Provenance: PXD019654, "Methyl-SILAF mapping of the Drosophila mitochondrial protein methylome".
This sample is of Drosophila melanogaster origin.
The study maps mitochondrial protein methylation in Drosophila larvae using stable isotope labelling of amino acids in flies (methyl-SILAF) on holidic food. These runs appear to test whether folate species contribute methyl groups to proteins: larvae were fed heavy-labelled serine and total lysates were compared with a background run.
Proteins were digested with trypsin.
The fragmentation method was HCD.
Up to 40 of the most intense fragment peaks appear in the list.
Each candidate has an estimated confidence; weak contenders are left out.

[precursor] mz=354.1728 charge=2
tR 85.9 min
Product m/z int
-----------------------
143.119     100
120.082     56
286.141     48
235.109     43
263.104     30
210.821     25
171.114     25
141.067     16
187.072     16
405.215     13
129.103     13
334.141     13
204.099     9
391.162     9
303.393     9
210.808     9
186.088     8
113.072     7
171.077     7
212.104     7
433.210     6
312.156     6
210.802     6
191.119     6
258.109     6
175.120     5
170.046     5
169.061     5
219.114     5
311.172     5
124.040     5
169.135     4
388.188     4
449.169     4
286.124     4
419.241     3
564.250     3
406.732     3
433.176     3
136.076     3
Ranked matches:
- GIDFANA - 0.90
Mods: none; Formula: C31H46N8O11; Calculated monoisotopic mass: 706.3286 Da; Bonds covered: 4 of 6; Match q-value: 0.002; Protein match: Malate dehydrogenase, mitochondrial (Mdh2, Q9VEB1); Protein's organism: Drosophila melanogaster; Observed mass: 706.331 Da
Peak identities: 120.082 imm F | 143.119 a2 | 171.114 b2 | 186.088 y2-H2O | 187.072 y2-NH3 | 191.119 FA-CO internal | 204.099 y2 | 219.114 FA internal | 235.109 DF-CO internal | 258.109 y3-NH3 | 263.104 DF internal | 286.141 b3 | 334.141 DFA internal | 405.215 a4 | 433.210 b4